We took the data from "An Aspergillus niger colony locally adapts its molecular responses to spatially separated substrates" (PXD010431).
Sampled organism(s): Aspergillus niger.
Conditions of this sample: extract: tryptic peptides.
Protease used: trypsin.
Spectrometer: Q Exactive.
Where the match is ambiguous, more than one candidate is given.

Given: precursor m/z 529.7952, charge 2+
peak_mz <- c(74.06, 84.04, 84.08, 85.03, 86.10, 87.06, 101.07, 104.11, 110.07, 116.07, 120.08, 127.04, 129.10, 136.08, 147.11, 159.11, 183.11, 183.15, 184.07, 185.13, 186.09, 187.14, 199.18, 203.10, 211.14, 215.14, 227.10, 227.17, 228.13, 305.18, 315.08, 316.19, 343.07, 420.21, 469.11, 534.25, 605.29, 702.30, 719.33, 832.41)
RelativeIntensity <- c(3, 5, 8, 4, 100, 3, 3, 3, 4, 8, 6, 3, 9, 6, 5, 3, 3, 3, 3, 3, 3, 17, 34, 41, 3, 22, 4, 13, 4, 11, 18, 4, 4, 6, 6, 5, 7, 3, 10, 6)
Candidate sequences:
- LLLNANDGTK (high, 99%)
PTMs: none; Theoretical neutral mass: 1057.5768 Da; Precursor error: -0.9 ppm; Matched intensity: 56%; Bonds covered: 7 of 9; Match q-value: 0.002
Labelled peaks:
mz,ion
74.06,Imm-T
84.08,Imm-K-NH3
86.10,Imm-L/I
87.06,Imm-N
129.10,y1-H2O
147.11,y1
186.09,internal-NA
199.18,a2
227.17,b2
228.13,internal-LN
305.18,y3
420.21,y4
534.25,y5
605.29,y6
702.30,y7-NH3
719.33,y7
832.41,y8